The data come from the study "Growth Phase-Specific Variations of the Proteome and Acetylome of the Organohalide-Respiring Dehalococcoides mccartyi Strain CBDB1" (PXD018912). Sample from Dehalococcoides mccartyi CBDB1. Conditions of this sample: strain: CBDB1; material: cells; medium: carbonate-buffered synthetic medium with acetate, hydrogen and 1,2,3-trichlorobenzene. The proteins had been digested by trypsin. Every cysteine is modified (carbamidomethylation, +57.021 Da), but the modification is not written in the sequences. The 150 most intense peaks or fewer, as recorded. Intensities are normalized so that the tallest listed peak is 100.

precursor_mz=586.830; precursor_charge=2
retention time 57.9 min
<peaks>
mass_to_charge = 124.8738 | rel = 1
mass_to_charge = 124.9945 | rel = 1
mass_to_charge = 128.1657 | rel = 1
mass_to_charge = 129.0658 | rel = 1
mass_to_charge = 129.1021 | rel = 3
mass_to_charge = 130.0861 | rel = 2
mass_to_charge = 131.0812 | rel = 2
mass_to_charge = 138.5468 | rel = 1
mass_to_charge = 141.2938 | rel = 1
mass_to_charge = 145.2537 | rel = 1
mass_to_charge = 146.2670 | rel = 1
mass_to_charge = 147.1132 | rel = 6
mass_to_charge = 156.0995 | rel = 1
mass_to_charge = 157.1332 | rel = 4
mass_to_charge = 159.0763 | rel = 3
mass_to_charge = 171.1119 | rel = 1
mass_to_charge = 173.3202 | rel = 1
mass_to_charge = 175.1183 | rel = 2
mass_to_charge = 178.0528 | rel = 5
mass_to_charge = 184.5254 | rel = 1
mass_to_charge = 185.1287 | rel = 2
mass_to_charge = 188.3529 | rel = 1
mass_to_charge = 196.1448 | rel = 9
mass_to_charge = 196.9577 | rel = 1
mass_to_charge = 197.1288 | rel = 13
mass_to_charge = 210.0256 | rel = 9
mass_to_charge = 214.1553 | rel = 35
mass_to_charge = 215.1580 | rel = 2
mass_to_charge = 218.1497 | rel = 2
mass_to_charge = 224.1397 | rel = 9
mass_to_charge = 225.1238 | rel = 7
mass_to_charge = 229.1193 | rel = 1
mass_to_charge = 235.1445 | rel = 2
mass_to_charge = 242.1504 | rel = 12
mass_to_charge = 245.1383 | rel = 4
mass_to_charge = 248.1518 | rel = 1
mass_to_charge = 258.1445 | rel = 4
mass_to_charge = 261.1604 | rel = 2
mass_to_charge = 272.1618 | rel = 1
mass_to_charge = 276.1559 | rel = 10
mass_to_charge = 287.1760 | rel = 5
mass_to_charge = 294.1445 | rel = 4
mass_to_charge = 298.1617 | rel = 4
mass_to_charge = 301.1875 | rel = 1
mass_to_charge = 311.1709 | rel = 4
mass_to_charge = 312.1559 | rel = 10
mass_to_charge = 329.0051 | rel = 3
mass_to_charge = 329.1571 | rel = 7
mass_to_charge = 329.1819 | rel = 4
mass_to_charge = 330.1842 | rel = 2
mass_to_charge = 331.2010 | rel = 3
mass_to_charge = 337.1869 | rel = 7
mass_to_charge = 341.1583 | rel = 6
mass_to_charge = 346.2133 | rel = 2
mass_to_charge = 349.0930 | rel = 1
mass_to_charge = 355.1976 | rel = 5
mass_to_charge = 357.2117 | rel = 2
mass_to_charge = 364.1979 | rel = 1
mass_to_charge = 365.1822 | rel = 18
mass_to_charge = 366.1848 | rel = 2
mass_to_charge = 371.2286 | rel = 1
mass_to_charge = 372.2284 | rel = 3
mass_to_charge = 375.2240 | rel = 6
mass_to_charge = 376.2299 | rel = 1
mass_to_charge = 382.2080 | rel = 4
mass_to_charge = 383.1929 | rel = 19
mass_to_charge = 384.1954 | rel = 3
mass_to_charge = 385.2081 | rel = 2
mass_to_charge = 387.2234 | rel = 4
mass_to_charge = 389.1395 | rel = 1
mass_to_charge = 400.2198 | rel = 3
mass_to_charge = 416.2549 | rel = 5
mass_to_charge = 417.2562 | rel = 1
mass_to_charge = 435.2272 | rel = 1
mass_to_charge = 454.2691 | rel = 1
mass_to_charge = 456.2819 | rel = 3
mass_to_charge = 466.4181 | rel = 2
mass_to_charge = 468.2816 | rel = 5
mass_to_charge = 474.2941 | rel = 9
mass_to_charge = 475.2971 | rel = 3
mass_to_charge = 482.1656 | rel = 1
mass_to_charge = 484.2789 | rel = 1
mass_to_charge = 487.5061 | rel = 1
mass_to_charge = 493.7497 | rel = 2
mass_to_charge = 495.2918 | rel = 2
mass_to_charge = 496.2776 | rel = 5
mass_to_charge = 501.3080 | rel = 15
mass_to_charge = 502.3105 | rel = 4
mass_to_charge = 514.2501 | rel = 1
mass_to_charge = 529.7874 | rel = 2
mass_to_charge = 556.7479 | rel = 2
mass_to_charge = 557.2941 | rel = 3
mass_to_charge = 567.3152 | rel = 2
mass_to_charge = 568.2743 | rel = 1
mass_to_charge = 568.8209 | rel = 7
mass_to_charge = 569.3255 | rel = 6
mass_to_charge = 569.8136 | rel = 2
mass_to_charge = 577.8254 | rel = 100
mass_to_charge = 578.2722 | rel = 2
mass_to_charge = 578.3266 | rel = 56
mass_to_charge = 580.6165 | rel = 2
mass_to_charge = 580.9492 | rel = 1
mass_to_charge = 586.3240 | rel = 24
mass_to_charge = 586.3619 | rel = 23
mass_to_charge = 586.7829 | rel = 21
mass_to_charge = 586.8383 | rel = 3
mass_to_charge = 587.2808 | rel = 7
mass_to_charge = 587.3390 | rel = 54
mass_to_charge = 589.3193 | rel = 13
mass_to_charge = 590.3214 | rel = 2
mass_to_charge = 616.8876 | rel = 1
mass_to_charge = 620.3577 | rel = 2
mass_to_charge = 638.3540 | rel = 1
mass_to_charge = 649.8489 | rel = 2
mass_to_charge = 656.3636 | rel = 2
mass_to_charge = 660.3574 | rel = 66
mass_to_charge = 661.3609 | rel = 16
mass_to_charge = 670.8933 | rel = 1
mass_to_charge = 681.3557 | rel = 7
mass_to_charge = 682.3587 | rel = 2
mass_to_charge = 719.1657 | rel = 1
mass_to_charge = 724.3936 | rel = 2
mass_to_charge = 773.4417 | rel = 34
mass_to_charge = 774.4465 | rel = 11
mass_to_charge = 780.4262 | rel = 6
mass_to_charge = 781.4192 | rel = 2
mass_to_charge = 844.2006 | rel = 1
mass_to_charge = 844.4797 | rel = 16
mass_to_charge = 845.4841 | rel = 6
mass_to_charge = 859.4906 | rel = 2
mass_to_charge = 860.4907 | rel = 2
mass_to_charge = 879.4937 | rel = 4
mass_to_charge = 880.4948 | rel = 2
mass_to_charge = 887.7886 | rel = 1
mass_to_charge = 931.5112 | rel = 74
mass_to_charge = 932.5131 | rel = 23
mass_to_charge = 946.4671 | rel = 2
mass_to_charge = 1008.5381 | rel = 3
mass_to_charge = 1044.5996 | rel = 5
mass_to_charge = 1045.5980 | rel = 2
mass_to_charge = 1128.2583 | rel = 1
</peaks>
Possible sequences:
1) QLSAIADVVEK (99%)
Modified residues: none
Molecular formula: C51H89N13O18
Intensity explained: 64%
Bonds covered: 10 of 10
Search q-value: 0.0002
Taxon: Dehalococcoides mccartyi
Measured neutral mass: 1171.645 Da
Fragment assignments:
129.1021 y1-H2O
130.0861 y1-NH3
131.0812 internal SA-CO
147.1132 y1
157.1332 internal AI-CO
159.0763 internal SA
185.1287 internal AI
214.1553 a2
215.1580 a2 M+1
224.1397 b2-H2O
225.1238 b2-NH3
229.1193 internal VE
242.1504 b2
258.1445 y2-H2O
272.1618 internal LSA
276.1559 y2
301.1875 a3
311.1709 b3-H2O
312.1559 b3-NH3
329.1819 b3
330.1842 b3 M+1
357.2117 y3-H2O
375.2240 y3
376.2299 y3 M+1
382.2080 b4-H2O
383.1929 b4-NH3
384.1954 b4-NH3 M+1
385.2081 internal ADVV
387.2234 y7(2+)
400.2198 b4
456.2819 y4-H2O
474.2941 y4
475.2971 y4 M+1
495.2918 b5-H2O
496.2776 b5-NH3
567.3152 b6-NH3
577.8254 prec-H2O(2+)
578.3266 prec-H2O(2+) M+1
589.3193 y5
590.3214 y5 M+1
660.3574 y6
661.3609 y6 M+1
681.3557 b7-H2O
682.3587 b7-H2O M+1
773.4417 y7
774.4465 y7 M+1
780.4262 b8-H2O
844.4797 y8
845.4841 y8 M+1
879.4937 b9-H2O
880.4948 b9-H2O M+1
931.5112 y9
932.5131 y9 M+1
1008.5381 b10-H2O
1044.5996 y10
1045.5980 y10 M+1